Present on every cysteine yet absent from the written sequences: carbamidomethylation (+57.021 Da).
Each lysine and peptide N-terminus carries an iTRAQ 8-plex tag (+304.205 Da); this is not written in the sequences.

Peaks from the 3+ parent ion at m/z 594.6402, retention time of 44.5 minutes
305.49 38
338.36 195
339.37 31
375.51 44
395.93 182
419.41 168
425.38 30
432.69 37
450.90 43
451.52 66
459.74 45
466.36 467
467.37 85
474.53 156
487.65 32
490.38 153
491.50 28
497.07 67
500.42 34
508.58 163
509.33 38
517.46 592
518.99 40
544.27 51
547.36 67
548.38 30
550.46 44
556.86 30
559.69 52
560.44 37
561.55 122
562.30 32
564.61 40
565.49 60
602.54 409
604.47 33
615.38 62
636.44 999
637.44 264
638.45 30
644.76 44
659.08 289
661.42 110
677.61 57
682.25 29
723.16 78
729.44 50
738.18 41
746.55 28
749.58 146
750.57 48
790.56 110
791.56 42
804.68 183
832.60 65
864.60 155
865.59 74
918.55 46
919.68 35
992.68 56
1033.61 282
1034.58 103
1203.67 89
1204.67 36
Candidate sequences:
1) NAGNEQDLGIQYR, very high, 99%
Elemental formula: C68[13C]7H120N23[15N]O26
Theoretical neutral mass: 1780.9011 Da
Precursor error: -1.3 ppm
Matched intensity: 81%
Bond coverage: 12 of 12
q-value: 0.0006
Precursor neutral mass: 1780.899 Da
Matched peaks: 636.44 -> y5, 517.46 -> b7++, 466.36 -> y3, 602.54 -> b9++, 659.08 -> b10++, 1033.61 -> b7, 637.44 -> y5 isotope, 338.36 -> y2, 804.68 -> b12++, 395.93 -> b5++, 419.41 -> b1, 508.58 -> b7-H2O++, 864.60 -> y7, 490.38 -> b2, 749.58 -> y6, 561.55 -> y9++, 790.56 -> b5, 661.42 -> b4, 1034.58 -> b7 isotope, 1203.67 -> b9, 467.37 -> y3 isotope, 723.16 -> b11++, 865.59 -> y7 isotope, 497.07 -> y8++, 547.36 -> b3, 992.68 -> y8, 750.57 -> y6 isotope, 918.55 -> b6, 375.51 -> y6++, 791.56 -> b5 isotope, 1204.67 -> b9 isotope, 919.68 -> b6 isotope, 548.38 -> b3 isotope, 491.50 -> b2 isotope

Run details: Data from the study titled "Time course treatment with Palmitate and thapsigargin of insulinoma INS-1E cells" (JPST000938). This one is from Rattus rattus. The sample: material: INS-1E insulinoma cells; strain: INS-1E. Proteins were subjected to digestion with trypsin. Fragmentation by CID; spectra measured on LTQ Orbitrap Velos. MS2 resolution: low (0.5 m/z tolerance).